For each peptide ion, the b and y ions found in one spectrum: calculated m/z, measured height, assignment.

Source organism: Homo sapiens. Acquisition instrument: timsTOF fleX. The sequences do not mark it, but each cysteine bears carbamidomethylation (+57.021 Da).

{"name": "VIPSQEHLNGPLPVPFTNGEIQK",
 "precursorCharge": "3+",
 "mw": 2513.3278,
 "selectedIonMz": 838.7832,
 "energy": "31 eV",
 "MZ": [517.269, 574.320, 615.330, 643.349, 671.872, 688.362, 741.409, 805.930, 862.473, 936.479, 1033.531, 1075.553, 1151.595, 1229.652, 1285.690],
 "rel": [999, 438, 644, 548, 309, 309, 993, 947, 477, 329, 361, 329, 528, 490, 496],
 "ann": ["y9++", "y5+", "y11++", "b12++", "y12++", "y6+", "b14++", "y15++", "y16++", "y8+", "y9+", "b10+", "y21++", "y11+", "b12+"]}

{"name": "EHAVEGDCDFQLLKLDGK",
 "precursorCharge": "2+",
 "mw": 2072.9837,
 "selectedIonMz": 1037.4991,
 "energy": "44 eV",
 "MZ": [319.161, 338.146, 432.245, 437.214, 566.257, 673.424, 786.508, 1013.363, 1451.720, 1508.741],
 "rel": [999, 410, 349, 534, 397, 424, 198, 212, 342, 534],
 "ann": ["y3+", "b3+", "y4+", "b4+", "b5+", "y6+", "y7+", "b9+", "y12+", "y13+"]}

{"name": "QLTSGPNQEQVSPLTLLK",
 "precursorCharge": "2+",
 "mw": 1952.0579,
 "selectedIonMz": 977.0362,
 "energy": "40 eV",
 "MZ": [242.150, 373.281, 430.230, 474.329, 487.251, 684.465, 771.497, 826.405, 870.566, 998.624, 1083.506, 1127.667, 1182.575, 1269.607, 1466.821, 1479.744, 1580.792, 1610.875],
 "rel": [910, 534, 692, 682, 801, 643, 603, 396, 247, 999, 485, 406, 633, 415, 237, 119, 485, 109],
 "ann": ["b2+", "y3+", "b4+", "y4+", "b5+", "y6+", "y7+", "b8+", "y8+", "y9+", "b10+", "y10+", "b11+", "b12+", "y13+", "b14+", "b15+", "y15+"]}